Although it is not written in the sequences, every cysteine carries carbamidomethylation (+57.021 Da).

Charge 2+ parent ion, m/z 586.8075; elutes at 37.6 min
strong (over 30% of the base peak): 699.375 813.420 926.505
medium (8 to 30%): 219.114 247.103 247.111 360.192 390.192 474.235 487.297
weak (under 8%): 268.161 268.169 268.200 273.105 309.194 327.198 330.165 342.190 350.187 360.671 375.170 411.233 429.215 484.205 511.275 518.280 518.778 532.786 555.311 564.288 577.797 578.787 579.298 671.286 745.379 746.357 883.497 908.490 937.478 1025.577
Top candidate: M(ox)VLNPDVNVR
Probability correct: 99%
Monoisotopic mass: 1171.6019 Da; Precursor mass error: -1.3 ppm; Matched intensity: 67%; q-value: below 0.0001; Residues whose order the peaks leave open: P5-D6, V7-R10
Fragment matches: 487.297 y4 | 699.375 y6 +PD | 350.187 y6²⁺ | 813.420 y7 +N | 926.505 y8 +L | 1025.577 y9 +V | 247.111 b2 +M(ox)V | 360.192 b3 +L | 474.235 b4 +N | 908.490 y8-H2O | 219.114 a2 | 577.797 p-H2O²⁺

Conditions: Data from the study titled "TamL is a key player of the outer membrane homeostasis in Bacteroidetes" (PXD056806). Species sampled: Flavobacterium johnsoniae. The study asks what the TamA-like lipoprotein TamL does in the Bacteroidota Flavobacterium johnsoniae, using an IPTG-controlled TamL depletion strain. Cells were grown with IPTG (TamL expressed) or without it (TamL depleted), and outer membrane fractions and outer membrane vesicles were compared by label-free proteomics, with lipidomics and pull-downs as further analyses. The sample: medium: CYE medium. Proteolysis was carried out with trypsin. Acquired on timsTOF Pro.